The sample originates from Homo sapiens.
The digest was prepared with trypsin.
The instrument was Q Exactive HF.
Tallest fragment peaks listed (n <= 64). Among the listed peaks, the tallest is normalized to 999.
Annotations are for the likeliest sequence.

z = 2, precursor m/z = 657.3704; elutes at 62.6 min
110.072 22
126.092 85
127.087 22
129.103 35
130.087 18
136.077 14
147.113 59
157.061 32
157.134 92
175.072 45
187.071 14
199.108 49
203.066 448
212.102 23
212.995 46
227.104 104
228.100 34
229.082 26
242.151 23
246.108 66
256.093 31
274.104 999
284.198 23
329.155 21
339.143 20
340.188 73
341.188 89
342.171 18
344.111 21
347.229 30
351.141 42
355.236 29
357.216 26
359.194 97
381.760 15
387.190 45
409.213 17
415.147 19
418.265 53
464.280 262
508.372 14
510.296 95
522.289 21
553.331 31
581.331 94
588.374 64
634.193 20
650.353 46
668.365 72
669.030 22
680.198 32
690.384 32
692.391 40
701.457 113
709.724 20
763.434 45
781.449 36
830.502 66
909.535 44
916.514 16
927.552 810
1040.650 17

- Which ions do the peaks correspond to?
  147.11 [y1], 347.23 [y3], 418.27 [y4], 588.37 [y5], 701.46 [y6], 830.50 [y7], 927.55 [y8], 464.28 [y8++], 203.07 [b2], 274.10 [b3], 387.19 [b4], 129.10 [y1-H2O], 130.09 [y1-NH3], 909.54 [y8-H2O], 256.09 [b3-H2O], 175.07 [a2], 246.11 [a3], 359.19 [a4], 187.07 [int. DA], 199.11 [int. PE-CO], 227.10 [int. PE], 242.15 [int. K(+42.01)A], 284.20 [int. LK(+42.01)], 340.19 [int. IPE], 355.24 [int. LK(+42.01)A], 510.30 [int. PELK(+42.01)], 581.33 [int. PELK(+42.01)A], 668.37 [int. PELK(+42.01)AS], 126.09 [imm. K(ac)-NH3]

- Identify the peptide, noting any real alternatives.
  SDAIPELK(+42.01)ASIK (secure)